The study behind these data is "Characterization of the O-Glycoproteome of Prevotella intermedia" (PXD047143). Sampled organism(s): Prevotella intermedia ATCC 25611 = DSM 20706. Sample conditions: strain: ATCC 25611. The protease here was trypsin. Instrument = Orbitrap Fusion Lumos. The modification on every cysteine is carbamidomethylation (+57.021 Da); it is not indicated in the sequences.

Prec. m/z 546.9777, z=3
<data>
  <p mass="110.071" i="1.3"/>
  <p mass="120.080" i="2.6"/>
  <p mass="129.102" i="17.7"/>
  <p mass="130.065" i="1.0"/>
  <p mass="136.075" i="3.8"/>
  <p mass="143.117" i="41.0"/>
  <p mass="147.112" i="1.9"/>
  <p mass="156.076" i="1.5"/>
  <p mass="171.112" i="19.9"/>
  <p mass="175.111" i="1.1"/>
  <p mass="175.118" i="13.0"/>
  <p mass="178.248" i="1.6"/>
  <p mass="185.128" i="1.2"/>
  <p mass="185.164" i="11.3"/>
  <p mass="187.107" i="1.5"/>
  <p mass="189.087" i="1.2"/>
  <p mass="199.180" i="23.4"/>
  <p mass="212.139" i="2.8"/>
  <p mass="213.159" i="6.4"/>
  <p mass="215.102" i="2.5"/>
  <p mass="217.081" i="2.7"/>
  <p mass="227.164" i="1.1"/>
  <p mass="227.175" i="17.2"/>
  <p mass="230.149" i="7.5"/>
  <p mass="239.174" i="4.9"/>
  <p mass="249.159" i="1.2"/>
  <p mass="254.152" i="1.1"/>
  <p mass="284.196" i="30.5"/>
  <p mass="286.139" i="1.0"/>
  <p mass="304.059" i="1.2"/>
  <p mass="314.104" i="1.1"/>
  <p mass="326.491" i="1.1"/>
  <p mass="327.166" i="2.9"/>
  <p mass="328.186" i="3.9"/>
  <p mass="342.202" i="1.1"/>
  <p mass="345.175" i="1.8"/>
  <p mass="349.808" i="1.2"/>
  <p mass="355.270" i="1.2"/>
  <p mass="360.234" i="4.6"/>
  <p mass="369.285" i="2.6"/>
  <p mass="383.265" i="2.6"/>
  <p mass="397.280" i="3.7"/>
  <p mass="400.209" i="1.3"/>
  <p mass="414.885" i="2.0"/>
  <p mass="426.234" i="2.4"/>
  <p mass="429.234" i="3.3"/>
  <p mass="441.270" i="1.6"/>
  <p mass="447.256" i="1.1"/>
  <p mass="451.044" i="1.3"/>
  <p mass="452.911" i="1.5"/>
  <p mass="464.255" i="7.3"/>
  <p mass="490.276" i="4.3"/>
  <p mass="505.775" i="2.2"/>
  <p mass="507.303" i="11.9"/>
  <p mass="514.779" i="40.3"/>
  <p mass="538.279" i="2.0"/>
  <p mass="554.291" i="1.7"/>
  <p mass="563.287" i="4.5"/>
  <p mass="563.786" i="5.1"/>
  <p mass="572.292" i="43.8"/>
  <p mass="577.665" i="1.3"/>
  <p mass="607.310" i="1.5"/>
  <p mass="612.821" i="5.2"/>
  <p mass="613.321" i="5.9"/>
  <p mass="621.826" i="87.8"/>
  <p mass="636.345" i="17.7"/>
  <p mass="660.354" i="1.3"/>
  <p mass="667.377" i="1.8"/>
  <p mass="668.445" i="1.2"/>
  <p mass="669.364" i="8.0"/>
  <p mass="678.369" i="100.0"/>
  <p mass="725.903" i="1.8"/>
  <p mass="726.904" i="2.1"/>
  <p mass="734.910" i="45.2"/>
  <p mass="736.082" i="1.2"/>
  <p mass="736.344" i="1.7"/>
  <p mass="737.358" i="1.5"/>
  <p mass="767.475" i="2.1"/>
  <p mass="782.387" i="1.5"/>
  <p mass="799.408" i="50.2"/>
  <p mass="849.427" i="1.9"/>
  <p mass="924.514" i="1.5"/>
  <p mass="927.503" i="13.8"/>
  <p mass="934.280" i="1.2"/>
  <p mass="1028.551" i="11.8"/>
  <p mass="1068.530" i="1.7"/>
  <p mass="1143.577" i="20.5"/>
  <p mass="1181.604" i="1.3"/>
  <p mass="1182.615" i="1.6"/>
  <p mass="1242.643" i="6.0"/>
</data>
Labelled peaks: 120.080 -> imm F, 136.075 -> imm Y, 143.117 -> a2, 171.112 -> b2, 175.118 -> y1, 185.164 -> int LV-CO, 187.107 -> int VD-CO, 189.087 -> int DT-CO, 199.180 -> int LI-CO, 212.139 -> int TK-H2O, 213.159 -> int LV, 215.102 -> int VD, 217.081 -> int DT, 227.175 -> int LI, 230.149 -> int TK, 254.152 -> y4++, 284.196 -> b3, 327.166 -> int DTK-H2O, 328.186 -> int LVD, 345.175 -> int DTK, 360.234 -> y3, 369.285 -> a4, 397.280 -> b4, 400.209 -> y6++, 429.234 -> int LVDT, 441.270 -> int ILVD, 464.255 -> y7++, 490.276 -> y4-NH3, 505.775 -> y8-H2O++, 507.303 -> y4, 514.779 -> y8++, 563.287 -> y9-H2O++, 563.786 -> y9-H2O++ isotope, 572.292 -> y9++, 612.821 -> y10-H2O++, 613.321 -> y10-H2O++ isotope, 621.826 -> y10++, 636.345 -> y5, 669.364 -> y11-H2O++, 678.369 -> y11++, 725.903 -> y12-H2O++, 734.910 -> y12++, 782.387 -> y6-NH3, 799.408 -> y6, 927.503 -> y7, 1028.551 -> y8, 1143.577 -> y9, 1242.643 -> y10
First choice: GLILVDTKYEFGKR, very strong, 99%
Monoisotopic mass: 1637.9141 Da
Mass error: -1.7 ppm
Matched intensity: 90%
Bonds covered: 11 of 13
Source protein: Phosphoribosylaminoimidazole-succinocarboxamide synthase (purC, A0A2M8TSY7)
Position in protein: 192-205
Measured neutral mass: 1637.911 Da
Stretches of unproven order: G1-L2, G12-K13